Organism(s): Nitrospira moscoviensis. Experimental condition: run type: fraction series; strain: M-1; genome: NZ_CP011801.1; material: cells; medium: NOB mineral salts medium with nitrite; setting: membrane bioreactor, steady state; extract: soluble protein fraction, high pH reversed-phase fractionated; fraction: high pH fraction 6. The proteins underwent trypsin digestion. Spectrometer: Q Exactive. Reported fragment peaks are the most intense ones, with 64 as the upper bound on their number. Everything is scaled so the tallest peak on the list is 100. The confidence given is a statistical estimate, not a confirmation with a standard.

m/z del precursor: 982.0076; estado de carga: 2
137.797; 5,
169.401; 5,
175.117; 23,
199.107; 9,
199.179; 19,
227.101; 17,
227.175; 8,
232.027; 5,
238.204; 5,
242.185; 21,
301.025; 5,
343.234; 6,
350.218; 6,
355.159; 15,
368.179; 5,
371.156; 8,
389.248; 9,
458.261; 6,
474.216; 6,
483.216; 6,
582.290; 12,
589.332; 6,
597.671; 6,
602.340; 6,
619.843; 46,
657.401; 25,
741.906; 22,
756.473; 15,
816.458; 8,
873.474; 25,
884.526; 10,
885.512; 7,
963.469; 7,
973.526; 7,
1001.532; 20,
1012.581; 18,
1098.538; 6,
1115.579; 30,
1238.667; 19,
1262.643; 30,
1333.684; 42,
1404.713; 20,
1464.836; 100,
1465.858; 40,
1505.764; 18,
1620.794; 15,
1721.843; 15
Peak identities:
ion	m/z
y(1)	175.12
y(3)	389.25
y(5)	589.33
y(7)	816.46
y(8)	873.47
y(9)	1001.53
y(10)	1115.58
y(11)	1262.64
y(12)	1333.68
y(13)	1404.71
y(14)	1505.76
y(15)	1620.79
y(16)	1721.84
b(2)	242.19
b(3)	343.23
b(4)	458.26
y(10)-17	1098.54
Peptide call: LKTDTAAFNQGNLAETLR
Probability: 99%
Elemental formula: C84H139N25O29 | Protein: Uncharacterized protein (NITMOv2_3174, A0A0K2GF39) | Protein positions: 40-57 | Neutral mass: 1962.001 Da | Order taken from the database: L1-K2, N12-L13, A14-E15, T16-L17